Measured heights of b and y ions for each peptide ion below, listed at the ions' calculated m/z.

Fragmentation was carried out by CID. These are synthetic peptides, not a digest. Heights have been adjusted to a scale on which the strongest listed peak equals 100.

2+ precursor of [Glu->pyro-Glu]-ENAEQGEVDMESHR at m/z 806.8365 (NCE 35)
774.320 100% "y6"
1059.452 72% "y9"
873.388 47% "y7"
659.293 45% "y5"
611.242 21% "b6"
426.162 18% "b4"
740.285 18% "b7"
399.210 17% "y3"
528.253 15% "y4"
1002.431 14% "y8"
554.221 12% "b5"
594.259 12% "y10^2+"
297.119 11% "b3"
1187.511 9% "y10"
694.299 8% "y12^2+"
312.178 6% "y2"
839.353 6% "b8"
530.230 4% "y9^2+"
658.780 4% "y11^2+"
954.380 4% "b9"
1438.554 4% "b13"
719.781 3% "b13^2+"
437.198 1% "y7^2+"
751.320 1% "y13^2+"

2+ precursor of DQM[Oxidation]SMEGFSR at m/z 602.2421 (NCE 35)
813.356 100% "y7"
960.391 93% "y8"
466.241 76% "y4"
595.283 70% "y5"
262.151 34% "y2"
726.324 34% "y6"
244.093 32% "b2"
942.333 30% "b8"
480.699 24% "y8^2+"
738.243 24% "b6"
391.128 23% "b3"
478.160 17% "b4"
544.729 17% "y9^2+"
409.219 14% "y3"
795.265 12% "b7"
1029.365 7% "b9"
363.666 4% "y6^2+"
609.201 4% "b5"
175.119 2% "y1"

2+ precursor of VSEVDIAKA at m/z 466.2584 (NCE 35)
745.409 100% "y7"
421.735 63% "b8^2+"
616.366 44% "y6"
832.441 40% "y8"
714.367 38% "b7"
517.298 37% "y5"
187.108 24% "b2"
415.219 20% "b4"
402.271 17% "y4"
416.724 14% "y8^2+"
316.150 13% "b3"
643.330 13% "b6"
289.187 11% "y3"
218.150 9% "y2"
530.246 9% "b5"
842.462 7% "b8"
373.208 4% "y7^2+"
201.639 3% "y4^2+"

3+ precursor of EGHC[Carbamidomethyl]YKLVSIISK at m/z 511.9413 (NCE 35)
547.345 100% "y5"
646.413 89% "y6"
674.376 42% "y11^2+"
605.847 41% "y10^2+"
759.497 38% "y7"
494.239 32% "b8^2+"
647.224 28% "b5"
444.705 23% "b7^2+"
380.252 19% "y7^2+"
525.832 19% "y9^2+"
234.145 17% "y2"
694.356 14% "b12^2+"
484.161 13% "b4"
460.313 12% "y4"
347.229 11% "y3"
775.319 7% "b6"
324.130 6% "b3"
388.163 6% "b6^2+"
594.298 5% "b10^2+"
650.840 4% "b11^2+"
702.887 3% "y12^2+"
147.113 2% "y1"
537.755 2% "b9^2+"
888.403 2% "b7"
187.071 1% "b2"
274.176 1% "y5^2+"
887.592 1% "y8"

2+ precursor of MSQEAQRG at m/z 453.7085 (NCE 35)
344.672 100% "y6^2+"
560.279 69% "y5"
688.337 66% "y6"
360.199 34% "y3"
431.236 34% "y4"
416.193 33% "b7^2+"
219.080 23% "b2"
232.140 20% "y2"
347.138 13% "b3"
675.277 12% "b6"
547.218 10% "b5"
476.181 9% "b4"
388.188 6% "y7^2+"
216.122 2% "y4^2+"